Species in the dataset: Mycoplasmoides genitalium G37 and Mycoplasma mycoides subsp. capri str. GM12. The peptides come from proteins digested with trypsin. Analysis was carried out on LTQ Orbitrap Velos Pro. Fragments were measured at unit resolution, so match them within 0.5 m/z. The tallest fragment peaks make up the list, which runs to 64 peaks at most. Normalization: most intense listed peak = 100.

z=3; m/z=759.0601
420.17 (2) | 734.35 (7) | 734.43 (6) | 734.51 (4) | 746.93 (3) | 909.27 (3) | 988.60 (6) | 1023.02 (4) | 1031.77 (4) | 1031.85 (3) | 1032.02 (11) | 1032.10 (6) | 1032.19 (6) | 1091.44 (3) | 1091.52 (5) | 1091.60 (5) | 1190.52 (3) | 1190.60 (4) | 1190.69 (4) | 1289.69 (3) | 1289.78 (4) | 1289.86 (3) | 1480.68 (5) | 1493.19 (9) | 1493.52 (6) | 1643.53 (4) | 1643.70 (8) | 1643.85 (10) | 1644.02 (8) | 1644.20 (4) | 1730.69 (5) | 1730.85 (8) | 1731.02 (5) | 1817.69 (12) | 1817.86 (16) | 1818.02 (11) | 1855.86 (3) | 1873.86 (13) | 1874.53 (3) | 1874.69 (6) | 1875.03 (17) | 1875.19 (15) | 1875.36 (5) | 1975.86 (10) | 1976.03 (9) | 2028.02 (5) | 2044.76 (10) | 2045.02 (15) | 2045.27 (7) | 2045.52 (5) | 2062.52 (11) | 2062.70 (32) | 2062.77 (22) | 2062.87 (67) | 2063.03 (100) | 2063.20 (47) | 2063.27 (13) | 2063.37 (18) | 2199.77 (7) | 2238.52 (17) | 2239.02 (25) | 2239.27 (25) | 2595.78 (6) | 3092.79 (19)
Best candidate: IVSTGSSGNNYLILHLADSTGR
Probability: 50%
Lower-ranked matches: n/a
Peak annotations:
ion	m/z
y(4)	420.17
y(15)	1643.85
y(16)	1730.85
y(17)	1817.86
y(18)	1875.03
y(19)	1975.86
y(19)++	988.60
y(20)	2063.03
y(20)++	1032.02
b(18)	1855.86
y(20)-H2O	2045.02
b(13)-NH3	1289.78